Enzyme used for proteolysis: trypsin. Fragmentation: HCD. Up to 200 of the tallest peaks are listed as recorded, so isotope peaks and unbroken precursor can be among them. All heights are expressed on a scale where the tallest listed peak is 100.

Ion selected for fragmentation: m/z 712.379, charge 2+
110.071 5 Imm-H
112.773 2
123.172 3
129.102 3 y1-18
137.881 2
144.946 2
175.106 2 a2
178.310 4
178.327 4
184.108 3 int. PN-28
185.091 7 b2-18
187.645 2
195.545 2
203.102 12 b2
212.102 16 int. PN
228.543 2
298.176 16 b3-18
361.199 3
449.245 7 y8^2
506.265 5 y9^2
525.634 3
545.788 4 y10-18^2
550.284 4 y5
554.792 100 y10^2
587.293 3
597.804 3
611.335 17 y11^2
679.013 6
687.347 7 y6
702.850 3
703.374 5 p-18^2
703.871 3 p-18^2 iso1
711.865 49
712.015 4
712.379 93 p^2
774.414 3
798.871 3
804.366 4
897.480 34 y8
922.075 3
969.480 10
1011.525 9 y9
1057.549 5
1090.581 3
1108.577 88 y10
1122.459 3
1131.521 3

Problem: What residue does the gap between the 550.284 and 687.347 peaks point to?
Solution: The gap comes to 137.063. The residue that fits is histidine (H), residue mass 137.059.

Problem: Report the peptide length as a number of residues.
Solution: Its length is 13 residues.

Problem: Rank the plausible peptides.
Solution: TTIPNPLHNTSTK
Posterior probability: 99%

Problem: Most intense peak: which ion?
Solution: For m/z 554.792, the assignment is y10^2: the last 10 residues (PNPLHNTSTK), charge 2+.

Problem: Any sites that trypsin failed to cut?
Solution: No missed sites.

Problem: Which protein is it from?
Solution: Chitin biosynthesis protein (AAT19DRAFT_16077, A0A2T0A5M8, Rhodotorula toruloides), residues 146 to 158; it is shared, with other genes numbering 3.